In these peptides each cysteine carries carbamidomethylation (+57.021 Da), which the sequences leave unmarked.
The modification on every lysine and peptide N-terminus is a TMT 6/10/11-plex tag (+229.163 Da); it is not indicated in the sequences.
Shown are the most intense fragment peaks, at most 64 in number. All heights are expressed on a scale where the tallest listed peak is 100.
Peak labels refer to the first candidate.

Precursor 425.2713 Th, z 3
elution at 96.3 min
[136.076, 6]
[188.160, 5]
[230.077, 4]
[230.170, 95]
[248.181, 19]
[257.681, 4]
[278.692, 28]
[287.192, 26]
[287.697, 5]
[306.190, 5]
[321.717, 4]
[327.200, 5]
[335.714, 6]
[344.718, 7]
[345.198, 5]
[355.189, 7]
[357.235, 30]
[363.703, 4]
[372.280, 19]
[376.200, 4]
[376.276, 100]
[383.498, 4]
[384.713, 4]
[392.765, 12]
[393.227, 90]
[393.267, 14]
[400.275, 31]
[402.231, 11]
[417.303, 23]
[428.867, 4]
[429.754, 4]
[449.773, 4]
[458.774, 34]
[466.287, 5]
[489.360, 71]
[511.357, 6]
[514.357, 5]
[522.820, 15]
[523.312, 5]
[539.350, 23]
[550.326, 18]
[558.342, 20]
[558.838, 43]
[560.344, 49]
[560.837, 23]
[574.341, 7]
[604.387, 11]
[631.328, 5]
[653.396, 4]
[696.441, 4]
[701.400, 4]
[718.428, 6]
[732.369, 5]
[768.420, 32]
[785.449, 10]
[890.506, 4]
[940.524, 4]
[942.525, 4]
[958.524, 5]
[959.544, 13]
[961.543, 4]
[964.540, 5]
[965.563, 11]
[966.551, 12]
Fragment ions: y1 = 376.28; whole tag = 230.17; b5 2+ = 393.23; y2 = 489.36; b5-NH3 = 768.42; b2 = 400.28; b3 2+ = 278.69; b1 = 287.19; b3-NH3 = 539.35; a2 = 372.28; y3 = 604.39; b5 = 785.45; y4 = 718.43; b4 2+ = 335.71; b4-NH3 2+ = 327.20; internal-ND = 230.08; y4-NH3 = 701.40; b4-NH3 = 653.40; b5-NH3 2+ = 384.71; b6 2+ = 449.77
First choice: GLRNDLK
Confidence in the match: 99%
Also possible: none
Formula: C50[13C]8H102N14[15N]2O15 | Precursor error: +0.1 ppm | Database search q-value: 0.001 | Measured neutral mass: 1272.792 Da | Order not fixed by the main ion series: none

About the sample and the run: Sample organism: Homo sapiens. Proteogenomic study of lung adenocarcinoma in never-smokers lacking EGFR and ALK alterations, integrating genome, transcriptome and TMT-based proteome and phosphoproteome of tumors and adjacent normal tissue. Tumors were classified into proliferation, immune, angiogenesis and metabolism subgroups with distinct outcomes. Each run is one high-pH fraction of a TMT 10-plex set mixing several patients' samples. Conditions of this sample: material: lung tissue; clinical group: never-smoker lung adenocarcinoma without EGFR or ALK alteration; extract: tryptic peptides, high-pH reversed-phase fraction, global proteome; fraction: 9. Protein cleavage by trypsin. Mass spectrometer Q Exactive, fragmentation HCD.